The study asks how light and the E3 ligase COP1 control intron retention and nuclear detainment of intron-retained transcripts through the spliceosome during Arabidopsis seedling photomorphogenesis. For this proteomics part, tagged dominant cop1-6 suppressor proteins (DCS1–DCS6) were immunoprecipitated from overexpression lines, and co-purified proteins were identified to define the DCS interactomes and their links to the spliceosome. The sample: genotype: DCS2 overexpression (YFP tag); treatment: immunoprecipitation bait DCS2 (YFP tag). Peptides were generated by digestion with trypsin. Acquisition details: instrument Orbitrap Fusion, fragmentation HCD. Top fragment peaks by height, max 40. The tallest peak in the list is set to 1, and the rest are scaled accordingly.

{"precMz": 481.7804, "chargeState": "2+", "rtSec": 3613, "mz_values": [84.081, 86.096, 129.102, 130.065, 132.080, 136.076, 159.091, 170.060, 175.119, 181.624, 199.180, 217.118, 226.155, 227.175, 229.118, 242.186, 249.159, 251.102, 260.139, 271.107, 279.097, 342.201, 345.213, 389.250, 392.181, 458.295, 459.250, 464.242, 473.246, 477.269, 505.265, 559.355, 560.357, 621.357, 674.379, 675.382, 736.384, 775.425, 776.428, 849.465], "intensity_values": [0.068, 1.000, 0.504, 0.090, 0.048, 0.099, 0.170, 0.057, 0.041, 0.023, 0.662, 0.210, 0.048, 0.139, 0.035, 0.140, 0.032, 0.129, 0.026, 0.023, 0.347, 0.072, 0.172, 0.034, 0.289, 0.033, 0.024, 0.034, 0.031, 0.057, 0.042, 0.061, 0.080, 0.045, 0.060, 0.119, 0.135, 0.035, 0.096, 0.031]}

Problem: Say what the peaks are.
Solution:
- y2, 217.12
- y3, 345.21
- y4, 458.30
- y5, 621.36
- y6, 736.38
- y7, 849.47
- b2, 227.18
- b3, 342.20
- b4, 505.27
- a2, 199.18
- a4, 477.27
- int. KP, 226.16
- int. LD, 229.12
- int. IK, 242.19
- int. DY-CO, 251.10
- int. DY, 279.10
- int. LDY, 392.18
- imm. K-NH3, 84.08
- imm. L/I, 86.10
- imm. Y, 136.08

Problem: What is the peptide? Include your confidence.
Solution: {"LLDYIKPT": "near certain, 99%"}

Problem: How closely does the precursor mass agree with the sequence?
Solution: A theoretical m/z of 481.7815 puts the error at -2.3 ppm.